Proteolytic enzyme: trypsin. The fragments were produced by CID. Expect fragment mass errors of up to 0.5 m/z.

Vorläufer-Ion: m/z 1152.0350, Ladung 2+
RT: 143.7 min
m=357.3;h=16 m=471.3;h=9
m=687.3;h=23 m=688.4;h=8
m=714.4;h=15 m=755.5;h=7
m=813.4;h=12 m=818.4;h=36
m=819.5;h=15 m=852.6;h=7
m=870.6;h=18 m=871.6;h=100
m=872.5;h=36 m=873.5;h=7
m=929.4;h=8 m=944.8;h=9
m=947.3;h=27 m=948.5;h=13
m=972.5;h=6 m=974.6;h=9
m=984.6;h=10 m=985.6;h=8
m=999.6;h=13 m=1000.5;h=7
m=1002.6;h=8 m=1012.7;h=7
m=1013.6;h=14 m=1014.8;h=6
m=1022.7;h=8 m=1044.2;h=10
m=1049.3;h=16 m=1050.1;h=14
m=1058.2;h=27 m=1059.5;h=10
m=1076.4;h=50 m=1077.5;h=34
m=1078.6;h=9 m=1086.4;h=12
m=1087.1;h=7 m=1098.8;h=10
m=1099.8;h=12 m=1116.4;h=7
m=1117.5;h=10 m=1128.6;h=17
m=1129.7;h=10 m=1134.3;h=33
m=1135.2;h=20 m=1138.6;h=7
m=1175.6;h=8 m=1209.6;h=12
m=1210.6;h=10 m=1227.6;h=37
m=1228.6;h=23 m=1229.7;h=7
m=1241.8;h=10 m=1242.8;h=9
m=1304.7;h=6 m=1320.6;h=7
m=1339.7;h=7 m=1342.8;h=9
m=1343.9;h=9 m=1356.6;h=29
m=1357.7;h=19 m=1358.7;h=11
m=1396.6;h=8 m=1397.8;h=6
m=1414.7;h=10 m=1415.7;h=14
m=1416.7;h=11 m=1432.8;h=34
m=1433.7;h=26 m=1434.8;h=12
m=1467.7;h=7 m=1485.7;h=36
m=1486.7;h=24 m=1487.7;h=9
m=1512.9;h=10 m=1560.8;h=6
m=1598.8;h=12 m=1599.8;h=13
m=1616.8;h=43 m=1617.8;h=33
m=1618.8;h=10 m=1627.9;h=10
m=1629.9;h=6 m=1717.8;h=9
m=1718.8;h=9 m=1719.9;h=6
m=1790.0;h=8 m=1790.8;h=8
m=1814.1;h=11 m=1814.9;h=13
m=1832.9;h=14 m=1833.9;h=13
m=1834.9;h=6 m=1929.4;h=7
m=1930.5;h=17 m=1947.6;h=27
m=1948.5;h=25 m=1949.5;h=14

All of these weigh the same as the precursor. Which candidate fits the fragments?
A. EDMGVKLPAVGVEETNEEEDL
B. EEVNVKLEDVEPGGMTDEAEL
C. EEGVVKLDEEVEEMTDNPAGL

(C)

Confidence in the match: 99%
Fragment annotation: 1076.4 y10, 1616.8 b14, 1227.6 b11, 818.4 y8, 1485.7 b13, 1077.5 y10 13C, 1617.8 b14 13C, 1356.6 b12, 1058.2 b19++, 947.3 y9, 1486.7 b13 13C, 687.3 y7, 1228.6 b11 13C, 1357.7 b12 13C, 870.6 b8, 1128.6 b10, 357.3 y4, 819.5 y8 13C, 1832.9 b16, 1833.9 b16 13C, 1599.8 b14-NH3, 999.6 b9, 948.5 y9 13C, 1209.6 b11-H2O, 1598.8 b14-H2O, 1129.7 b10 13C, 1718.8 b15 13C, 471.3 y5, 1717.8 b15, 1175.6 y11, 929.4 y9-H2O, 688.4 y7 13C, 1790.8 y16 13C, 1790.0 y16, 1339.7 b12-NH3, 852.6 b8-H2O, 755.5 b7, 1467.7 b13-H2O, 1000.5 b9 13C, 1304.7 y12